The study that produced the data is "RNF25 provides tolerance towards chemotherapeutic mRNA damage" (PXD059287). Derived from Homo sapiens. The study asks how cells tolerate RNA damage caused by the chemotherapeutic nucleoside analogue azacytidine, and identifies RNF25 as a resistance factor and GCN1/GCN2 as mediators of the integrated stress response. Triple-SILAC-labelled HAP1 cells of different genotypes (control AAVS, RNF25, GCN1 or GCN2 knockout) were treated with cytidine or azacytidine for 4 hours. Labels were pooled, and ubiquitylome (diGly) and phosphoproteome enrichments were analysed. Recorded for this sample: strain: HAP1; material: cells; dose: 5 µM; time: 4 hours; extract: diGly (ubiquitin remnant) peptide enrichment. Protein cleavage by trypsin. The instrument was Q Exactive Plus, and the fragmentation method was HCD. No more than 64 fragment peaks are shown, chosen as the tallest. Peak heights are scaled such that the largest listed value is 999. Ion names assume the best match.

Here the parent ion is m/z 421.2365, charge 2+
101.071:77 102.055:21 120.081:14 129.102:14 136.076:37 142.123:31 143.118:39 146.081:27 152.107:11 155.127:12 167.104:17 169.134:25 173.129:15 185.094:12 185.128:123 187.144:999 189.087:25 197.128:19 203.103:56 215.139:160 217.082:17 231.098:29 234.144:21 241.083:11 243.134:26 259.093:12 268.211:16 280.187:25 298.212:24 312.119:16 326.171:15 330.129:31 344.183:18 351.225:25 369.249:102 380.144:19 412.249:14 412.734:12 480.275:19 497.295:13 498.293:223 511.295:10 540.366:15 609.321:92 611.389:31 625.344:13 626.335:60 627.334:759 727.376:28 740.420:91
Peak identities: imm. E = 102.055, y1 = 185.128, a2 = 187.144, b2-H2O = 197.128, b2 = 215.139, internal EE-CO = 231.098, internal EE-H2O = 241.083, internal LE = 243.134, internal EE = 259.093, y2 = 298.212, internal EEA-H2O = 312.119, b3-H2O = 326.171, internal EEA = 330.129, b3 = 344.183, y3 = 369.249, y4 = 498.293, y5-H2O = 609.321, y5 = 627.334, y6 = 740.420
Candidate sequences: {"TLEEAIR[Label:13C(6)15N(4)]": 0.65, "TLEEALR[Label:13C(6)15N(4)]": 0.35}
Leucine and isoleucine cannot be told apart here.